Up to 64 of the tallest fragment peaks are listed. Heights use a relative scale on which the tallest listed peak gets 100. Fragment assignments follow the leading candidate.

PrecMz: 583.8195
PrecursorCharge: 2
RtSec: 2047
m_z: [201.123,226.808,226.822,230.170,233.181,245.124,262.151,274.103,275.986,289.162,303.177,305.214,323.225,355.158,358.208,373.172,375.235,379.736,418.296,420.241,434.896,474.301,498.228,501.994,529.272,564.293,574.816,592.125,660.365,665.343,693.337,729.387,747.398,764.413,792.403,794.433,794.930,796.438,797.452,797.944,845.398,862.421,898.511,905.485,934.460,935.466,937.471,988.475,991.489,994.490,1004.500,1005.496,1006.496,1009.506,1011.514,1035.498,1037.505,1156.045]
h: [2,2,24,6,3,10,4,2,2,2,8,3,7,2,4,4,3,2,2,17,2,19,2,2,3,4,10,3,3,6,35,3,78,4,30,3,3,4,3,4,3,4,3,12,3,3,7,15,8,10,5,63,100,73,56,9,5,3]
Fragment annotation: 262.151 y2; 375.235 y3; 474.301 y4; 660.365 y6; 747.398 y7; 420.241 b1; 564.293 b3; 693.337 b4; 792.403 b5; 905.485 b6; 245.124 y2-NH3; 358.208 y3-NH3; 729.387 y7-H2O; 665.343 a4; 764.413 a5; 574.816 parent-H2O²⁺; 274.103 internal SGE; 373.172 internal SGEV; 305.214 whole tag
Peptide call: (+304.21)-DSGEVISR
Match confidence: 99%
Chemical formula: C42[13C]7H84N12[15N]2O18
Intensity explained: 35%
Backbone bonds with an ion: 6 of 7
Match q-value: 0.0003
Protein's organism: Bdellovibrio bacteriovorus
Precursor neutral mass: 1165.624 Da
Residues the ladder does not order: S7-R8

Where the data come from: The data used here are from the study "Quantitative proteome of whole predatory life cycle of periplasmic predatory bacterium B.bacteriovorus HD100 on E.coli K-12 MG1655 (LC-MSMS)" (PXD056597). Taxon: Bdellovibrio bacteriovorus HD100. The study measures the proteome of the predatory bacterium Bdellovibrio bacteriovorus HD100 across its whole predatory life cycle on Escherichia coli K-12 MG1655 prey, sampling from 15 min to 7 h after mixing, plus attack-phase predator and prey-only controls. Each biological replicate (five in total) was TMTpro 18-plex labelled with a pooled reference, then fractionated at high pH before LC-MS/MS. Recorded for this sample: strain: HD100 and K-12 MG1655; material: cell pellet; genotype: wild type; medium: Ca/HEPES buffer. Digestion protease: trypsin. These spectra were measured on Orbitrap Fusion Lumos.